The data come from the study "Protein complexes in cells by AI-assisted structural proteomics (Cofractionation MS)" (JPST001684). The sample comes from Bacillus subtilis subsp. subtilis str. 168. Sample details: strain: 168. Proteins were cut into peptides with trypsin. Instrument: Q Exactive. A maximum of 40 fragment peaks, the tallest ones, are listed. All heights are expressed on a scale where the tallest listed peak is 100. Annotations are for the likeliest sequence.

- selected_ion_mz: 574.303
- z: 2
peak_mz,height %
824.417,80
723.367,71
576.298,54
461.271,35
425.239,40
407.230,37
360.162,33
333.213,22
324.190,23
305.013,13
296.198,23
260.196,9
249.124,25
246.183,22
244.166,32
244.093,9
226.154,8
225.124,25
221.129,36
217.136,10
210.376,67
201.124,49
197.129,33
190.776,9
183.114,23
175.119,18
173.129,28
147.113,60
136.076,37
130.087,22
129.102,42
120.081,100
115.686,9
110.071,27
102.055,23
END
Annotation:
m/z 147.11: y1+
m/z 246.18: y2+
m/z 333.21: y3+
m/z 461.27: y4+
m/z 576.30: y5+
m/z 723.37: y6+
m/z 824.42: y7+
m/z 225.12: b2+
m/z 324.19: b3+
m/z 425.24: b4+
m/z 129.10: y1-H2O+
m/z 130.09: y1-NH3+
m/z 407.23: b4-H2O+
m/z 197.13: a2+
m/z 296.20: a3+
m/z 173.13: int(VT-CO)
m/z 183.11: int(VT-H2O)
m/z 201.12: int(VT)
m/z 221.13: int(TF-CO)
m/z 244.09: int(DQ)
m/z 249.12: int(TF)
m/z 120.08: immonium F
Interpretation: [-17.0265]-QLVTFDQSVK (prob. 99%)
Elemental formula: C52H82N12O17 | Monoisotopic mass: 1146.5921 Da | Cleavages seen: 8 of 9 | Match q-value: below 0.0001 | Protein's organism: Bacillus subtilis | Neutral mass: 1146.591 Da